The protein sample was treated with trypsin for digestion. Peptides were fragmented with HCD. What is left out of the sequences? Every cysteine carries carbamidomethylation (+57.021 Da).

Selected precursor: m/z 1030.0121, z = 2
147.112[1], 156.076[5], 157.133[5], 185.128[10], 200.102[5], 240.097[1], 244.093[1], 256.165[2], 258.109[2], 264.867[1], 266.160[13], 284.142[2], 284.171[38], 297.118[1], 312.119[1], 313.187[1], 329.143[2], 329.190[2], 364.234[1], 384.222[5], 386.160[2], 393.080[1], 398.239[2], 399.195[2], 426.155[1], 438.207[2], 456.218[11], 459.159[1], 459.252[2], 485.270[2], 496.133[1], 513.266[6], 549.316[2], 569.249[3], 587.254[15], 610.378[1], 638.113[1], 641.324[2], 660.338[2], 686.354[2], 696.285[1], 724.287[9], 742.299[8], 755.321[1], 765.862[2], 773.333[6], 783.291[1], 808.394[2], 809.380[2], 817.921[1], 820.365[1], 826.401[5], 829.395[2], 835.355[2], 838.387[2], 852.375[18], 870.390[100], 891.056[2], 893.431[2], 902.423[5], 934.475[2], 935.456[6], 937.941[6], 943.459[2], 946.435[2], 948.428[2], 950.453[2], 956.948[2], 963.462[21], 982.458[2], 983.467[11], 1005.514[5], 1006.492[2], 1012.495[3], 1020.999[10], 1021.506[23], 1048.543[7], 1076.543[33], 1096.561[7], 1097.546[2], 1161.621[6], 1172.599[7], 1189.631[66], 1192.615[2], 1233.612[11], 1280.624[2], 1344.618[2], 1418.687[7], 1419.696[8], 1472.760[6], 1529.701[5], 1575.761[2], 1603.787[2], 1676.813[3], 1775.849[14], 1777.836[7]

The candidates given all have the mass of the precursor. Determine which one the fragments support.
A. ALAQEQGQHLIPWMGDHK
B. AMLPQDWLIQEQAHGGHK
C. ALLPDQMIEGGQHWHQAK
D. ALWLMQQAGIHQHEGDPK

A fits best. Counting the matched b and y ions gives 27 for A, 4 for B, 5 for C and 5 for D.

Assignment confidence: secure
Marked peaks:
y1	147.112
y2	284.171
y3	399.195
y4	456.218
y5	587.254
y6	773.333
y7	870.390
y8	983.467
y9	1096.561
y10	1233.612
y12	1418.687
y14(2+)	838.387
y15(2+)	902.423
y16(2+)	937.941
b2	185.128
b3	256.165
b4	384.222
b5	513.266
b6	641.324
b8	826.401
b9	963.462
b10	1076.543
b11	1189.631
b13	1472.760
b14	1603.787
b16	1775.849
b17(2+)	956.948
y2-H2O	266.160
y4-H2O	438.207
y5-H2O	569.249
y6-H2O	755.321
y7-H2O	852.375
y13-NH3	1529.701
y14-H2O(2+)	829.395
y15-H2O(2+)	893.431
b8-H2O	808.394
b8-NH3	809.380
b9-NH3	946.435
b11-NH3	1172.599
b17-NH3(2+)	948.428
a2	157.133
a5	485.270
a10	1048.543
precursor-H2O(2+)	1020.999
precursor-NH3(2+)	1021.506
int. AQ	200.102
int. QE-H2O	240.097
int. QE	258.109
int. LAQ	313.187
int. AQE	329.143
int. HLI	364.234
int. PWMGDH	724.287
y12 iso1	1419.696